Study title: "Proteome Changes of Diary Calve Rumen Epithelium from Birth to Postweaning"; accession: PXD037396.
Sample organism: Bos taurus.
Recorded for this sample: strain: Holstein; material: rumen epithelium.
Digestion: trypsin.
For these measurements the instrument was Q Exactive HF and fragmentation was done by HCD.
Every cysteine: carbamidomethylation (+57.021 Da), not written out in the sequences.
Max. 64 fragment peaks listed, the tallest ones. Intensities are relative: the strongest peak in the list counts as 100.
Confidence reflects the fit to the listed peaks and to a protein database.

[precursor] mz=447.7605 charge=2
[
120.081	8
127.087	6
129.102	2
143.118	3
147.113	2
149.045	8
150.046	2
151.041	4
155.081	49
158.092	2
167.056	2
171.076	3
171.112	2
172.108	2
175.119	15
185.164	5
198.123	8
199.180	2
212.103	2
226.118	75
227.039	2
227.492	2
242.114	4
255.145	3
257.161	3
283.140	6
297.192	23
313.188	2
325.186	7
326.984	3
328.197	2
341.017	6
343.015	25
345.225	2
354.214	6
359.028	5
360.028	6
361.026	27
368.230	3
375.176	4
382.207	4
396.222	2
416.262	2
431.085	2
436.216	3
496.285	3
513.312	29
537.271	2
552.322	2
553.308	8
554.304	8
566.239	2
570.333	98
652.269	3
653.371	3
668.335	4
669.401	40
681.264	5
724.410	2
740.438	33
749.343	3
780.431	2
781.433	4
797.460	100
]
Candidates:
* PGAVGPAGIR, probability 0.99
PTMs: none; Calculated mass: 893.5083 Da; Precursor mass error: -2.1 ppm; Explained intensity: 75%; Cleavages seen: 8 of 9; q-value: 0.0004; Protein match: Collagen alpha-2(I) chain (COL1A2, P02465); Precursor neutral mass: 893.506 Da; Stretches of unproven order: G8-I9
Annotated peaks:
[
120.081	8 none
127.087	6 a_2
129.102	2 none
143.118	3 internal AV-CO
147.113	2 none
149.045	8 none
150.046	2 none
151.041	4 none
155.081	49 b_2
158.092	2 y_1-NH3
167.056	2 none
171.076	3 none
171.112	2 internal AV
172.108	2 none
175.119	15 y_1
185.164	5 none
198.123	8 a_3
199.180	2 none
212.103	2 none
226.118	75 b_3
227.039	2 none
227.492	2 none
242.114	4 none
255.145	3 none
257.161	3 y_5(2+)
283.140	6 internal GPAG
297.192	23 a_4
313.188	2 none
325.186	7 b_4
326.984	3 none
328.197	2 y_3-NH3
341.017	6 none
343.015	25 none
345.225	2 y_3
354.214	6 a_5
359.028	5 none
360.028	6 none
361.026	27 none
368.230	3 none
375.176	4 none
382.207	4 b_5
396.222	2 none
416.262	2 y_4
431.085	2 none
436.216	3 none
496.285	3 y_5-NH3
513.312	29 y_5
537.271	2 none
552.322	2 none
553.308	8 y_6-NH3
554.304	8 none
566.239	2 none
570.333	98 y_6
652.269	3 none
653.371	3 none
668.335	4 none
669.401	40 y_7
681.264	5 none
724.410	2 none
740.438	33 y_8
749.343	3 none
780.431	2 y_9-NH3
781.433	4 none
797.460	100 y_9
]